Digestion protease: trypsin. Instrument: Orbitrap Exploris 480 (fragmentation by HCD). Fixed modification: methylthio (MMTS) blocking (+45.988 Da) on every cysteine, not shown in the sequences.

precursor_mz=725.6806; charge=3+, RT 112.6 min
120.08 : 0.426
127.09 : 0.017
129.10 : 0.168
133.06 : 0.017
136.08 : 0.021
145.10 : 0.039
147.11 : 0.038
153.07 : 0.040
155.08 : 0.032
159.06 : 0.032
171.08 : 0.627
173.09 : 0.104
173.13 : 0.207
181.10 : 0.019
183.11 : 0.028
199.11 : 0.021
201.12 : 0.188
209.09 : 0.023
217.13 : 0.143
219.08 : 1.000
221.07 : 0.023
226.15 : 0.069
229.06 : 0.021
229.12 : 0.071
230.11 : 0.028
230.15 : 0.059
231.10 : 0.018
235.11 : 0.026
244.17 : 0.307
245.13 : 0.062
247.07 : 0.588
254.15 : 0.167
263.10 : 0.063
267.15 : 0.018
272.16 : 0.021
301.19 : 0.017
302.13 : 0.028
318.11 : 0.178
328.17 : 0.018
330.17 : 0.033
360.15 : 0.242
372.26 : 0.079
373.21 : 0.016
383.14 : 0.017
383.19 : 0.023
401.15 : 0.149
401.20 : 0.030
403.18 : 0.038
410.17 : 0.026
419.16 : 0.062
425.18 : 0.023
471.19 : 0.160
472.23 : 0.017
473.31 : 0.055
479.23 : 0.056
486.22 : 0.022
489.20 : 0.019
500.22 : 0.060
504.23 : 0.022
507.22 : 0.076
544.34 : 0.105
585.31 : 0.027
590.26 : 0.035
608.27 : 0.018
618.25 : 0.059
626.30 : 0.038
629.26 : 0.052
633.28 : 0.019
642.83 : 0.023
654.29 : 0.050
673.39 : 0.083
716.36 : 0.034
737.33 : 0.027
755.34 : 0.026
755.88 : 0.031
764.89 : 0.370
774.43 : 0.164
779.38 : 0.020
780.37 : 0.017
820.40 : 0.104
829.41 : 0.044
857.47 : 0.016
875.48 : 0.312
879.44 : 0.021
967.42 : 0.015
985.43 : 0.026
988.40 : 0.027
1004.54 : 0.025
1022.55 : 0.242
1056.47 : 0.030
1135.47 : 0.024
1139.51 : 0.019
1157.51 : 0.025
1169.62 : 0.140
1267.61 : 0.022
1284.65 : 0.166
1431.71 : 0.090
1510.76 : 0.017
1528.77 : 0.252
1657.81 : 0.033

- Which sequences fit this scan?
  DMATVEPFDFFTTEATKPK
Match probability: 99%

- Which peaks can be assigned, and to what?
  y1 (147.11); y2 (244.17); y3 (372.26); y4 (473.31); y5 (544.34); y6 (673.39); y7 (774.43); y8 (875.48); y9 (1022.55); y10 (1169.62); y10^2+ (585.31); y11 (1284.65); y11^2+ (642.83); y12 (1431.71); y12^2+ (716.36); y13 (1528.77); y13^2+ (764.89); y14 (1657.81); y14^2+ (829.41); b2 (247.07); b3 (318.11); b4 (419.16); y1-H2O (129.10); y2-H2O (226.15); y8-H2O (857.47); y9-H2O (1004.54); y11-NH3 (1267.61); y13-H2O (1510.76); y13-H2O^2+ (755.88); y14-H2O^2+ (820.40); b2-H2O (229.06); b4-H2O (401.15); b5-H2O (500.22); b6-H2O (629.26); b9-H2O (988.40); b10-H2O (1135.47); a2 (219.08); internal AT-CO (145.10); internal AT-H2O (155.08); internal AT (173.09); internal TV-CO (173.13); internal TV-H2O (183.11); internal TV (201.12); internal PF-CO (217.13); internal VE (229.12); internal TK (230.15); internal TE (231.10); internal FD-CO (235.11); internal PF (245.13); internal ATV-H2O (254.15); internal FD (263.10); internal ATV (272.16); internal ATK (301.19); internal TEA (302.13); internal TVE (330.17); internal PFD (360.15); internal ATVE (401.20); internal TTEA (403.18); internal FDF (410.17); internal EPFD (489.20); internal PFDF (507.22); internal PFDFF (654.29); internal PFDFFT (755.34); immonium F (120.08)

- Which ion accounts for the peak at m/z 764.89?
  The ion observed at m/z 764.89 is y13^2+. It represents the last 13 residues (PFDFFTTEATKPK), charge 2+.

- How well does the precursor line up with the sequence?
  Calculated m/z 725.6820 implies an error of -1.9 ppm.

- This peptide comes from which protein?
  Uncharacterized protein (AXG93_399s1250, A0A176WL04), residues 406 to 424.